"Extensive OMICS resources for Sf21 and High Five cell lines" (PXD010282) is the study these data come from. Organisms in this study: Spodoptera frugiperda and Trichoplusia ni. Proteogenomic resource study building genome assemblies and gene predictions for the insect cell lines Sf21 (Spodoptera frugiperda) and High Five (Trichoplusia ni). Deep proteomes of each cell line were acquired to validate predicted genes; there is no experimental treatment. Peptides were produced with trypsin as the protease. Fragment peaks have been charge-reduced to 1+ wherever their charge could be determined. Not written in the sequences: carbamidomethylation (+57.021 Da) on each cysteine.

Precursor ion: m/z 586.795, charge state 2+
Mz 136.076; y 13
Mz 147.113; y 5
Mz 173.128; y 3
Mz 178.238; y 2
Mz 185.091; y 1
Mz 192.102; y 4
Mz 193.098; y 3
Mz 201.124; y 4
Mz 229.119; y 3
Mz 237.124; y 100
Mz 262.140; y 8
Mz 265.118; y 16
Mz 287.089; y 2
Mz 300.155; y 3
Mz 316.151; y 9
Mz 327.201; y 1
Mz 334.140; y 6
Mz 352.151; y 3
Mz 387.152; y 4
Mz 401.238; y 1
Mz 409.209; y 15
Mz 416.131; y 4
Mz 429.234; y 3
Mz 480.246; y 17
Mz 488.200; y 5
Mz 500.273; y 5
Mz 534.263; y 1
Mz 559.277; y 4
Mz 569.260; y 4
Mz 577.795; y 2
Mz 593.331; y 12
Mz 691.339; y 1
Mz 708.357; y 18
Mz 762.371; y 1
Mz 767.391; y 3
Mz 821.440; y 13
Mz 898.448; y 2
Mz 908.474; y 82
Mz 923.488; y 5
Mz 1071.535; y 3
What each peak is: 136.076 Imm-Y, 147.113 y1, 173.128 int SL-CO, 201.124 int SL, 229.119 int LD, 237.124 a2, 262.140 y2, 265.118 b2, 300.155 int DIA, 316.151 int SLD, 334.140 b3-H2O, 352.151 b3, 409.209 y3, 429.234 int SLDI, 480.246 y4, 577.795 parent-H2O²⁺, 593.331 y5, 708.357 y6, 821.440 y7, 908.474 y8, 1071.535 y9
Putative peptide: TYSLDIAFDK (prob. 99%)
Elemental formula: C54H81N11O18; Matched intensity: 86%; Cleavages seen: 9 of 9; Order not shown by the fragments: none